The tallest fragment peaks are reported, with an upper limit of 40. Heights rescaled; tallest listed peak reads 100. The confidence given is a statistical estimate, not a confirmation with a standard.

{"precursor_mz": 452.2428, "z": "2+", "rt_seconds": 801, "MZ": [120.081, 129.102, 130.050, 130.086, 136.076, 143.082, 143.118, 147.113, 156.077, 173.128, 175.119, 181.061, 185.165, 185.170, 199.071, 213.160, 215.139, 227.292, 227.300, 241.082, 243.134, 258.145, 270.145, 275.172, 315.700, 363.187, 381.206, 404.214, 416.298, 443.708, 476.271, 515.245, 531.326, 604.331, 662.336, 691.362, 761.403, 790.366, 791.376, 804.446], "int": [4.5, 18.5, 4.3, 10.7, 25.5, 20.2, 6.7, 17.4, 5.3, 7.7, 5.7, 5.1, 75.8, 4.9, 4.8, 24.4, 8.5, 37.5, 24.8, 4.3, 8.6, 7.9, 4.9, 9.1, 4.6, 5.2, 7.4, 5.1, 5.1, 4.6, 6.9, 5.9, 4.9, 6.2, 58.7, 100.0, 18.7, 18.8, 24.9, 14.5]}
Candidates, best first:
1. AAVGELSEK	confident
Chemical formula: C38H66N10O15; Share of listed intensity explained: 27%; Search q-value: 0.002; Observed mass: 902.471 Da; Residues whose order the peaks leave open: G4-E5, S7-E8
Explained peaks:
y6 662.336
b2 143.082
y7 761.403
y1-H2O 129.102
y1 147.113
y1-NH3 130.086
y2-H2O 258.145
y7²⁺ 381.206
y4 476.271
y3 363.187

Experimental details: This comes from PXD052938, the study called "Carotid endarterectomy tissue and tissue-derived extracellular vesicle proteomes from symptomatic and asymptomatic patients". The analysed material came from Homo sapiens. The peptides result from digestion with trypsin. MS/MS on Orbitrap Exploris 480, fragmentation by HCD.